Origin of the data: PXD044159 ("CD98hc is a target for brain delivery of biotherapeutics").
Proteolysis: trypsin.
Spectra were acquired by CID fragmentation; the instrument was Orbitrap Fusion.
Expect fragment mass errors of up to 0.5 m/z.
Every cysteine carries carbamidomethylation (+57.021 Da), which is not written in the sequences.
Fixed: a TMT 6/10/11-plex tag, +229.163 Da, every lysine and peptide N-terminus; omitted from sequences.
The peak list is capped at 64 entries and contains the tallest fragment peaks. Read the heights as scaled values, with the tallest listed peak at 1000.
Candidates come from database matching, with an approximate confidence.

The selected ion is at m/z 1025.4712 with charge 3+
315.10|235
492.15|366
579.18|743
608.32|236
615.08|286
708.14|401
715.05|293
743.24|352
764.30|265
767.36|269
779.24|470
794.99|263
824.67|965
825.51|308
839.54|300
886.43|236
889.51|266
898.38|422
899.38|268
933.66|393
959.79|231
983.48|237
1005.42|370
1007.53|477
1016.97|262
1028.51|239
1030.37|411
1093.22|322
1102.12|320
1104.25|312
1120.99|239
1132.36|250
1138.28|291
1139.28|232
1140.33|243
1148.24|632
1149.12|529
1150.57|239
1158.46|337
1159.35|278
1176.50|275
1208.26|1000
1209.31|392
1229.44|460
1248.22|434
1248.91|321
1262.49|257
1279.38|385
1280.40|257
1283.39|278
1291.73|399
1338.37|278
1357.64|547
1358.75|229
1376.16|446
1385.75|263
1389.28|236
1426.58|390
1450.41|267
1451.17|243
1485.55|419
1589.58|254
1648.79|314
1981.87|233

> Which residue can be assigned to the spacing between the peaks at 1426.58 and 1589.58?
That is a gap of 163.00, so it matches tyrosine (Y) (residue mass 163.06).

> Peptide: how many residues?
Residues: 24.

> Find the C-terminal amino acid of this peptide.
R = arginine.

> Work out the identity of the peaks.
492.15 (y(3)), 579.18 (y(4)), 708.14 (y(5)), 779.24 (y(6)), 1093.22 (y(9)), 1208.26 (y(10)), 1279.38 (y(11)), 1426.58 (y(12)), 1589.58 (y(13)), 794.99 (y(13)^2), 1030.37 (b(7)), 1158.46 (b(8)), 1229.44 (b(9)), 1357.64 (b(10)), 1485.55 (b(11)), 1648.79 (b(12)), 824.67 (b(12)^2), 898.38 (b(13)^2), 933.66 (b(14)^2), 1981.87 (b(15)), 1148.24 (b(18)^2), 1248.22 (b(20)^2), 1291.73 (b(21)^2), 1450.41 (b(23)^2), 1140.33 (b(8)-18), 889.51 (b(13)-18^2), 1376.16 (b(22)-18^2), 1283.39 (b(21)-18^2 or b(21)-17^2), 1159.35 (b(8)+i), 1209.31 (y(10)+i), 1280.40 (y(11)+i), 1358.75 (b(10)+i)

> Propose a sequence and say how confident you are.
1. QDLEDSLQAQQYFADANEAESWMR, 99%